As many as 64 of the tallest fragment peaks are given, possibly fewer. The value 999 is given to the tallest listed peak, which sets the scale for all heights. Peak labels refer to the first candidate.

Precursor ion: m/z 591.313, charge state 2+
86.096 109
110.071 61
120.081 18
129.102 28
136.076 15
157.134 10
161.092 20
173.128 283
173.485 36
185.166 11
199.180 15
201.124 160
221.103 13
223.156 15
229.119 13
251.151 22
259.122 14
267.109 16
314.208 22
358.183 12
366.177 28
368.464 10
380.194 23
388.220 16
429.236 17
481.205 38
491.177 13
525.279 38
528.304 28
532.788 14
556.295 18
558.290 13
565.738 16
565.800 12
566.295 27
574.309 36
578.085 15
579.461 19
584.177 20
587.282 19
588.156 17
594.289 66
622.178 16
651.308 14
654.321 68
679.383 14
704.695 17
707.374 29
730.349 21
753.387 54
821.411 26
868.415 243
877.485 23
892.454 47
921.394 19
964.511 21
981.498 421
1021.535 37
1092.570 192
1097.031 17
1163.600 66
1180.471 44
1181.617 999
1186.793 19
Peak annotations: 161.092 is y2 +AA | 388.220 is y5 +LGG | 525.279 is y6 +H | 654.321 is y7 +E | 753.387 is y8 +V | 868.415 is y9 +D | 981.498 is y10 +L | 201.124 is b2 +SL | 314.208 is b3 +L | 429.236 is b4 +D | 528.304 is b5 +V | 964.511 is b9 | 1021.535 is b10 +G | 1092.570 is b11 +A | 173.128 is a2 | 1181.617 is prec | 223.156 is int HL-CO | 229.119 is int LD | 251.151 is int HL | 267.109 is int EH | 366.177 is int VEH | 380.194 is int EHL | 481.205 is int DVEH | 86.096 is imm L/I | 110.071 is imm H
Likeliest peptide: SLLDVEHLGGAA
P(correct): 0.99
Intensity explained: 77%
Protein: HEAT repeat-containing protein 3 (HEATR3, Q7Z4Q2)
Protein's organism: Homo sapiens

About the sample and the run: In terms of species, the sample is from Homo sapiens. Recorded for this sample: run type: fraction series; strain: SK-N-MC expressing HLA-A*02:01; material: cells; health: Ewing sarcoma; treatment: untreated; extract: HLA class I peptides (bb7.2 immunoprecipitation); fraction: 2. Protease digestion: not performed. For these measurements the instrument was Orbitrap Fusion.